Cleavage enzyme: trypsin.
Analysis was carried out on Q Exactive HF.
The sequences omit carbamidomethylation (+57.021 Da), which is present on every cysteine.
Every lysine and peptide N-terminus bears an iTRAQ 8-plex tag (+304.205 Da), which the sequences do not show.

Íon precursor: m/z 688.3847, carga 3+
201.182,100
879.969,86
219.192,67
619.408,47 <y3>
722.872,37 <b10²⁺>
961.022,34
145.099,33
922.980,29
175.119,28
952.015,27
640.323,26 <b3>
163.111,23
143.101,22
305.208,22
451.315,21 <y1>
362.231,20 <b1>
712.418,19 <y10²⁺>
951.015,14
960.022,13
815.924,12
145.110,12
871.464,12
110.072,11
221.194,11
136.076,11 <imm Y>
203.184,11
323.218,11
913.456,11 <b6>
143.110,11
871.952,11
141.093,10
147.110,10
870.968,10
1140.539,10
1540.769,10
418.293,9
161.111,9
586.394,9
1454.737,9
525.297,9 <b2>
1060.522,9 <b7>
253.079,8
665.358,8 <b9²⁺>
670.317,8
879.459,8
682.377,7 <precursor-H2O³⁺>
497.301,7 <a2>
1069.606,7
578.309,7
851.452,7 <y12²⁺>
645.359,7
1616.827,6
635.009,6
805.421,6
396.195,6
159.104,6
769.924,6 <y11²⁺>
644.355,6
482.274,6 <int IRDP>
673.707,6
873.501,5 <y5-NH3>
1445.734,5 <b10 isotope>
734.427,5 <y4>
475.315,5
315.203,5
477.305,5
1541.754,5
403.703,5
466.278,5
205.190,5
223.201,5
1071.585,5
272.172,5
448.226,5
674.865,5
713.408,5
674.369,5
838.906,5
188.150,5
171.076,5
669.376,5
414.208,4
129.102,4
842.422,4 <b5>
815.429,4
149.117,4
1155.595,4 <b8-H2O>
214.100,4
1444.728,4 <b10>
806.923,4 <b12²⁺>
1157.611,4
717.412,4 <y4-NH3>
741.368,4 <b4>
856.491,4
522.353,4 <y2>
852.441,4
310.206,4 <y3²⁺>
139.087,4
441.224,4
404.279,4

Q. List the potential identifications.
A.
* GYDTTAFIRDPAK: 0.99

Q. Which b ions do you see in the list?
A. b1, b2, b3, b4, b5, b6, b7, b9, b10 and b12.

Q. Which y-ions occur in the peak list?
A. y1, y2, y3, y4, y10, y11 and y12.